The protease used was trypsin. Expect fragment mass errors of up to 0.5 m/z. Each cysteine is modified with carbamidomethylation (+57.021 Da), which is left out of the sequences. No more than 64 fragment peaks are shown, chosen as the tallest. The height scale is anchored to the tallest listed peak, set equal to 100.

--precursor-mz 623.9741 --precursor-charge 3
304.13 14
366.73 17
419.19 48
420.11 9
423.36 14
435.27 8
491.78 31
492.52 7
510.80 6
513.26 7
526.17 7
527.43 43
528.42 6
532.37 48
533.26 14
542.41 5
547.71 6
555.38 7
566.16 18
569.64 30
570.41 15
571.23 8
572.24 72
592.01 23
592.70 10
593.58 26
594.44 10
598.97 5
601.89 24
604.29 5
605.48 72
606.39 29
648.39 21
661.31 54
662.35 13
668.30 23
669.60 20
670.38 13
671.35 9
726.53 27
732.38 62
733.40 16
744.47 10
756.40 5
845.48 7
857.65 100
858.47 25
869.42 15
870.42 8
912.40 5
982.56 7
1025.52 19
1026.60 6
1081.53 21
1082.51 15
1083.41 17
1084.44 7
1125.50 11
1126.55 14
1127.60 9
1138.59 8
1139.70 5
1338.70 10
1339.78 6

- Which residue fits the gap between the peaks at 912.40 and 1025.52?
  The spacing comes out at 113.12. That corresponds to leucine or isoleucine (L/I), residue mass 113.08.

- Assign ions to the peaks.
  304.13 [y2] | 419.19 [y3] | 532.37 [y4] | 661.31 [y5] | 732.38 [y6] | 366.73 [y6^2+] | 845.48 [y7] | 423.36 [y7^2+] | 601.89 [y10^2+] | 744.47 [y12^2+] | 857.65 [y14^2+] | 668.30 [b6] | 912.40 [b8] | 1025.52 [b9] | 513.26 [b9^2+] | 1138.59 [b10] | 569.64 [b10^2+] | 605.48 [b11^2+] | 1338.70 [b12] | 726.53 [b13^2+] | 420.11 [y3 isotope] | 533.26 [y4 isotope] | 662.35 [y5 isotope] | 733.40 [y6 isotope] | 1026.60 [b9 isotope] | 1139.70 [b10 isotope] | 1339.78 [b12 isotope]

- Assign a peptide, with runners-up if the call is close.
  GVPEWVDELLAELDER (prob. 99%)

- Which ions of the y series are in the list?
  y2, y3, y4, y5, y6, y7, y10, y12 and y14.

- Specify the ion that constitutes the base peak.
  m/z 857.65 is identified as y14^2+, representing the last 14 residues (PEWVDELLAELDER), charge 2+.